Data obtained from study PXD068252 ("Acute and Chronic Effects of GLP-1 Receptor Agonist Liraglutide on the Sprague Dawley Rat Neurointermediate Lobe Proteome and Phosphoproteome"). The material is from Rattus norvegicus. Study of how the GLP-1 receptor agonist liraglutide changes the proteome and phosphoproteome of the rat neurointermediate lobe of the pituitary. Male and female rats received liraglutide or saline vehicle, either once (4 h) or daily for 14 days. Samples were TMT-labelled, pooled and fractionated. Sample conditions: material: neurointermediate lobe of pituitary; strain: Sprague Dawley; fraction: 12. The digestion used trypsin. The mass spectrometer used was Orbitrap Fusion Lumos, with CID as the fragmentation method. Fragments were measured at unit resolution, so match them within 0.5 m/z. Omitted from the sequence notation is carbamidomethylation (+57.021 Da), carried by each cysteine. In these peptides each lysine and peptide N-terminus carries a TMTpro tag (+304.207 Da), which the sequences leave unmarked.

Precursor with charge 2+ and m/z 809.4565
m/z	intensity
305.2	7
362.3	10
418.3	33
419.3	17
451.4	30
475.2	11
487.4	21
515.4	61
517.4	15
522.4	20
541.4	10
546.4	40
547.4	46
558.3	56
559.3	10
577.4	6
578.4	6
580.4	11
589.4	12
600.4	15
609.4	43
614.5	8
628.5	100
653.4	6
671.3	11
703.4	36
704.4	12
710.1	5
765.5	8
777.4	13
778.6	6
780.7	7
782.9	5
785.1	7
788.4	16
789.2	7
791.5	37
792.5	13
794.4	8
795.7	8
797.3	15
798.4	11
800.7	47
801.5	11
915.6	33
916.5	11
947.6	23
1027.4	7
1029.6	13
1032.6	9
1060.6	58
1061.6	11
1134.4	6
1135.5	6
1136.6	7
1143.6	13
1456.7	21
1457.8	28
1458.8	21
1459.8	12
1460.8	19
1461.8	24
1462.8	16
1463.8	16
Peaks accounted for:
- y5+, 558.3
- y6+, 671.3
- y8+, 915.6
- y9+, 1029.6
- y9++, 515.4
- y10+, 1143.6
- b1+, 362.3
- b3+, 589.4
- b4+, 703.4
- b6+, 947.6
- b7+, 1060.6
- y5-NH3+, 541.4
- y6-H2O+, 653.4
- a7+, 1032.6
- precursor-H2O++, 800.7
- y5+ 13C, 559.3
- b4+ 13C, 704.4
- y8+ 13C, 916.5
- b7+ 13C, 1061.6
Best match: GLNNPFLPQASR, probability 99%
Molecular formula: C66[13C]7H117N19[15N]2O20 | Calculated monoisotopic mass: 1616.8959 Da | Mass error: +1.6 ppm | Measured neutral mass: 1616.898 Da | Cleavage: one end was not made by the enzyme | Residues whose order the peaks leave open: P5-F6, P8-R12